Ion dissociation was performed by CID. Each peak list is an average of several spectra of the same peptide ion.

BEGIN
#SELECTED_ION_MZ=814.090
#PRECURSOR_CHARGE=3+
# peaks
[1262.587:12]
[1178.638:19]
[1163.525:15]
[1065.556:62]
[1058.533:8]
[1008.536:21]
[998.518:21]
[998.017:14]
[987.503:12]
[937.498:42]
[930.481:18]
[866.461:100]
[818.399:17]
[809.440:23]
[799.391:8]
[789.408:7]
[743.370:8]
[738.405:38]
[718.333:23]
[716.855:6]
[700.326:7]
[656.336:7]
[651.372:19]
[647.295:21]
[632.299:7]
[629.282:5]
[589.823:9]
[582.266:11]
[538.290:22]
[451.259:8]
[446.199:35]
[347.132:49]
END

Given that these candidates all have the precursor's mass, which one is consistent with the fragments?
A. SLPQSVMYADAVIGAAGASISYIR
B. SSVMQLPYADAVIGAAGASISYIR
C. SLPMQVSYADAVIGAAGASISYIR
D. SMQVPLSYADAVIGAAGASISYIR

D; SMQVPLSYADAVIGAAGASISYIR. Matched b and y ions stand at 14 for A, 14 for B, 15 for C and 18 for D.

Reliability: 0.99
Assigned peaks: y8 866.461, y11 1065.556, b3 347.132, y9 937.498, y6 738.405, b4 446.199, y7 809.440, y4 538.290, y10 1008.536, y20^2 13C 998.518, PLSYAD internal 647.295, y5 651.372, y12 1178.638, b11 1163.525, y20^2 998.017, b12 1262.587, y12^2 589.823, y3 451.259, b7 743.370, b6 656.336